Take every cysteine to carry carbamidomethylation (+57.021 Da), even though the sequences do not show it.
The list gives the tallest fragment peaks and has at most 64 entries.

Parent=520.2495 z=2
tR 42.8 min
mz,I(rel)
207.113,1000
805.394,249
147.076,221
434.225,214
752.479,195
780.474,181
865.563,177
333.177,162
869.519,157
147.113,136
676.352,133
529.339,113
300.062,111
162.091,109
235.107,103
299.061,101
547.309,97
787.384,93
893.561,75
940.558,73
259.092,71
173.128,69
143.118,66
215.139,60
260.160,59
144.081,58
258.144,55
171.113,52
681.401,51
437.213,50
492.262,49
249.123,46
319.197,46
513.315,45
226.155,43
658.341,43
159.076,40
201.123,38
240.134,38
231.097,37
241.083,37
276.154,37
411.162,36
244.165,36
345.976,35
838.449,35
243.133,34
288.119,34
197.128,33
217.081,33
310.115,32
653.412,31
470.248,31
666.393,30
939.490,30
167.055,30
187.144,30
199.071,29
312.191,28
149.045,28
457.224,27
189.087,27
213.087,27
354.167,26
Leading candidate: SFEELTGEK
Confidence: 0.99
Not ruled out: none
Mods: none | Calculated monoisotopic mass: 1038.4870 Da | Precursor error: -2.4 ppm | Explained intensity: 49% | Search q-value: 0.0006 | Order taken from the database: S1-F2
Ions assigned: 147.11 -> y1 | 276.15 -> y2 | 333.18 -> y3 | 434.23 -> y4 | 547.31 -> y5 | 676.35 -> y6 | 805.39 -> y7 | 235.11 -> b2 | 258.14 -> y2-H2O | 658.34 -> y6-H2O | 787.38 -> y7-H2O | 207.11 -> a2 | 159.08 -> int. TG | 187.14 -> int. LT-CO | 197.13 -> int. LT-H2O | 215.14 -> int. LT | 231.10 -> int. EE-CO | 241.08 -> int. EE-H2O | 243.13 -> int. EL | 259.09 -> int. EE | 288.12 -> int. TGE

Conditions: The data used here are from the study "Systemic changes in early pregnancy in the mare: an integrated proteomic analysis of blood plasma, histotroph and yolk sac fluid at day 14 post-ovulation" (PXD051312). Source species: Equus caballus. Proteolysis: trypsin. Fragmentation: HCD.